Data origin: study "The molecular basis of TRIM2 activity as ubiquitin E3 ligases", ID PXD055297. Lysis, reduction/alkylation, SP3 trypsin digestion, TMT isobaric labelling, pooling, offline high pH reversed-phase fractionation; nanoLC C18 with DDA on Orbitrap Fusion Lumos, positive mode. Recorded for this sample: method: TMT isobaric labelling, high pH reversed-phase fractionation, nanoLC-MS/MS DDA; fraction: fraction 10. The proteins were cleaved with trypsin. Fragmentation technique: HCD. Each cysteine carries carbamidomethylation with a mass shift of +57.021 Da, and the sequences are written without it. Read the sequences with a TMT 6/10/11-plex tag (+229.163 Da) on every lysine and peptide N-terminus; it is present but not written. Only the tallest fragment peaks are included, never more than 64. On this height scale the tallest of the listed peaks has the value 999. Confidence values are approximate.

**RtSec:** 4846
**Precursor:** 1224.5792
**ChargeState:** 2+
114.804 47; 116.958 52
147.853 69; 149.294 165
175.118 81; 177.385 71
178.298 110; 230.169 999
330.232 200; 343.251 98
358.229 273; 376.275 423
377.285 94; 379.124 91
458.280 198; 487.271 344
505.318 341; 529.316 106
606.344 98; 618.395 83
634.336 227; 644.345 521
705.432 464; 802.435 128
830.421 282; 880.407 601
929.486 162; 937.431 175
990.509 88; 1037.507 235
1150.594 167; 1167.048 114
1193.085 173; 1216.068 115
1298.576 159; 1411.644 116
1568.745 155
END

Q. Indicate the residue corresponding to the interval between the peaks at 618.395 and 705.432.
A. gap=87.037; residue=serine (S); residue mass=87.032

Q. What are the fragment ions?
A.
230.17 cleaved tag
330.23 a1
358.23 b1
376.28 y1
487.27 b2
505.32 y2
606.34 a3
618.40 y3
634.34 b3
705.43 y4
880.41 b5
937.43 b6
1037.51 y7
1150.59 y8
1216.07 precursor-NH3 2+
1411.64 b10
1568.75 y12

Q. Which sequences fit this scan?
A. QEFMDGMTELGCDSIEK
Estimated confidence: 0.99

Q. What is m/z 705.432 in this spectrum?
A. The ion observed at m/z 705.432 is y4. It represents the last 4 residues (SIEK), charge 1+.